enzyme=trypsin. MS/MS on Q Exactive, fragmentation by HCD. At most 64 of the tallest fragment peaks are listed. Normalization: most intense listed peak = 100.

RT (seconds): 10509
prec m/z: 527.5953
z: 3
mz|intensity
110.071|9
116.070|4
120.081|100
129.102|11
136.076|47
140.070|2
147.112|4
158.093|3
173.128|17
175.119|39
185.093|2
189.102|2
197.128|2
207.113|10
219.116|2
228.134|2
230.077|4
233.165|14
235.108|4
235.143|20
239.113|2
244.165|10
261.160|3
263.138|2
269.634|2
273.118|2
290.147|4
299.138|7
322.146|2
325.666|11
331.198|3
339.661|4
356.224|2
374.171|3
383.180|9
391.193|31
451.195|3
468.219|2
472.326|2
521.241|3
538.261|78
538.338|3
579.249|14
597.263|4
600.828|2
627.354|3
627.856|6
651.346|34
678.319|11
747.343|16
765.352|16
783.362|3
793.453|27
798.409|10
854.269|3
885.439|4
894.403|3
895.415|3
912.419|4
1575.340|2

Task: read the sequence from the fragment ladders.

A precursor at m/z 527.5953 with charge 3+ means a neutral mass of 1579.764 Da.

The y series goes from the C-terminus, and its starting value is water plus a proton (19.018):
y1 175.119: +156.101 = R
y2 290.147: +115.028 = D
y3 391.193: +101.046 = T
y4 538.261: +147.068 = F
y5 651.346: +113.085 = L/I
y6 798.409: +147.063 = F
y7 885.439: +87.030 = S
From the final y ion to the full peptide (MH+): 695.33 = an unread stretch

b series, N-terminal residue first, counted from a proton (1.007):
b ion 597.263: +596.256 = an unread stretch
b ion 783.362: +186.099 = a gap, perhaps W, or S + V

Joining the ladders at b 597.263 and y 885.439: 99.08 = V

Combined: (596.256 Da)VSFLFTDR. These steps give only the mass of each gap. I and L are not distinguished.

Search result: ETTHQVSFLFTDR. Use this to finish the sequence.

596.256 Da is ETTHQ, whose residues add up to 596.255.
Total: 1579.763 Da calculated, 1579.764 Da from the precursor.

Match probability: 99%
Interpreted peaks:
ion	m/z
immonium H	110.071
immonium F	120.081
y1-NH3	158.093
y1	175.119
QV internal	228.134
FL-CO internal	233.165
b4++	235.108
TH internal	239.113
FL internal	261.160
y4++	269.634
y2-NH3	273.118
y2	290.147
b5++	299.138
b6-H2O++	339.661
b7-H2O++	383.180
y3	391.193
b4-H2O	451.195
TTHQ internal	468.219
y4	538.261
b5-H2O	579.249
b5	597.263
y5	651.346
b6-H2O	678.319
b7-H2O	765.352
b7	783.362
y6	798.409
y7	885.439
b8-H2O	912.419